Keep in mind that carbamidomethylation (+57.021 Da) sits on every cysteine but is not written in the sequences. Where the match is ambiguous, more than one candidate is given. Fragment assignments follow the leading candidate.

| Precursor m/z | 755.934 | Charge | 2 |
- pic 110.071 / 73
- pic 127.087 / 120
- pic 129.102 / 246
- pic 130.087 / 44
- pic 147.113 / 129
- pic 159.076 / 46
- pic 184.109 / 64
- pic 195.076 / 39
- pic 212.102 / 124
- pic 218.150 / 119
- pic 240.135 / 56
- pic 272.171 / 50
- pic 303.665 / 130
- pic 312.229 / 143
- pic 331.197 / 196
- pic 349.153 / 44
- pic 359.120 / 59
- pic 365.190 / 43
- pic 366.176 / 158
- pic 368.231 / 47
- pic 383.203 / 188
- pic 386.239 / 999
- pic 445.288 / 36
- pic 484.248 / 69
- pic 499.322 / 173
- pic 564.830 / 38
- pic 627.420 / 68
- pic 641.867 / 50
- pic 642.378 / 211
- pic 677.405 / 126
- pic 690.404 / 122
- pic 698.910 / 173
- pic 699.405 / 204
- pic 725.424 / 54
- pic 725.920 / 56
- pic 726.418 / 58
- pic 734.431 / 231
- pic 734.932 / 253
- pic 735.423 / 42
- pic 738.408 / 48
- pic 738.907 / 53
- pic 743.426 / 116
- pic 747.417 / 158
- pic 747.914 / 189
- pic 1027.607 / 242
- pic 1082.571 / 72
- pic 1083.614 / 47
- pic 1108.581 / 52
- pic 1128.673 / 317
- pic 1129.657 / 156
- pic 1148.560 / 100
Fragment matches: 147.113 = y1; 218.150 = y2; 386.239 = y4; 499.322 = y5; 627.420 = y6; 1027.607 = y10; 1128.673 = y11; 564.830 = y11^2; 698.910 = y13^2; 212.102 = b2; 383.203 = b3; 484.248 = b4; 129.102 = y1-H2O; 130.087 = y1-NH3; 368.231 = y4-H2O; 641.867 = y12-NH3^2; 690.404 = y13-NH3^2; 195.076 = b2-NH3; 365.190 = b3-H2O; 366.176 = b3-NH3; 1108.581 = b10-NH3; 184.109 = a2; 747.417 = p-NH3^2; 159.076 = internal TG; 240.135 = internal PAA; 747.914 = p-NH3^2 isotope
Suggested sequence: NPK[Carbamyl]TGETIKIPAAK
P(correct): 0.90
Theoretical neutral mass: 1509.8515 Da
Backbone bonds with an ion: 9 of 13
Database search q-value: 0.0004
Neutral mass: 1509.853 Da
Order not shown by the fragments: G5-I8, P11-A12

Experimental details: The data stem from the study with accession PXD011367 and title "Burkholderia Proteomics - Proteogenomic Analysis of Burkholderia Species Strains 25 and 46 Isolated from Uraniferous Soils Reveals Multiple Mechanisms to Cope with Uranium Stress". The sample derives from Burkholderia sp. H5.7(2011). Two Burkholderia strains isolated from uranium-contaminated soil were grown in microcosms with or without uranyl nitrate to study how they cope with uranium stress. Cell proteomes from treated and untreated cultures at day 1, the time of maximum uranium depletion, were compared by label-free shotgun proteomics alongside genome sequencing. Recorded for this sample: strain: SRS-46; genome: SAMN08567954; material: cells; treatment: uranyl nitrate; dose: 1000 µM uranium; time: 1 day; medium: 4 M medium with 0.04% yeast extract. The digestion used trypsin. Instrument for these spectra: Q Exactive.